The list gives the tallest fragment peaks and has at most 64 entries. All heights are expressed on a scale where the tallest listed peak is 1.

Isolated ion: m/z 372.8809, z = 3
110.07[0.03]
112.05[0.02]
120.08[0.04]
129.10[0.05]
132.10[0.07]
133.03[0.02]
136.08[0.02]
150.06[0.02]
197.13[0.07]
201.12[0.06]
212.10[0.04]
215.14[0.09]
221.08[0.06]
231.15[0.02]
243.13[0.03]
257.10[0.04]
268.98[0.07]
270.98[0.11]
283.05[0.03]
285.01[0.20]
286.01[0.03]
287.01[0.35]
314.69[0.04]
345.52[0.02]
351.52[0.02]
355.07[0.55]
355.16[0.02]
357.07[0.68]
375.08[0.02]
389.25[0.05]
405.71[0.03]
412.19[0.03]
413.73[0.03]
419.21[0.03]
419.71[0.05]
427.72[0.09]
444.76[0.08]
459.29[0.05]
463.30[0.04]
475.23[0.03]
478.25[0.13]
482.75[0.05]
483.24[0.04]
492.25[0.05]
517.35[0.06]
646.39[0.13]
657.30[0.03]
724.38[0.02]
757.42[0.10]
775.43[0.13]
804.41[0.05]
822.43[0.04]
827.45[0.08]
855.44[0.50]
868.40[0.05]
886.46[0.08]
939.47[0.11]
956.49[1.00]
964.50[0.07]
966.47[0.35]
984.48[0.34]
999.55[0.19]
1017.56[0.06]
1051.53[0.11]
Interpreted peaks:
- y1, 132.10
- y3, 389.25
- y4, 517.35
- y5, 646.39
- y6, 775.43
- y7(2+), 444.76
- y8, 1017.56
- y5-18(2+), 314.69
- y6-18, 757.42
- y8-18, 999.55
- a2, 201.12
Putative peptide: VELEEKTRL (90%)
Mass error: +2.0 ppm
Bonds covered: 7 of 8
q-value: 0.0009
From protein: Short coiled-coil protein (SCOC, Q9UIL1)
Observed mass: 1115.621 Da
Order taken from the database: T7-R8

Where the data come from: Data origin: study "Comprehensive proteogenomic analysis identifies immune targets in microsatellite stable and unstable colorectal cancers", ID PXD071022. Biological source: Homo sapiens. Note that the peptides were measured with no protease digestion. The data come from Orbitrap Ascend.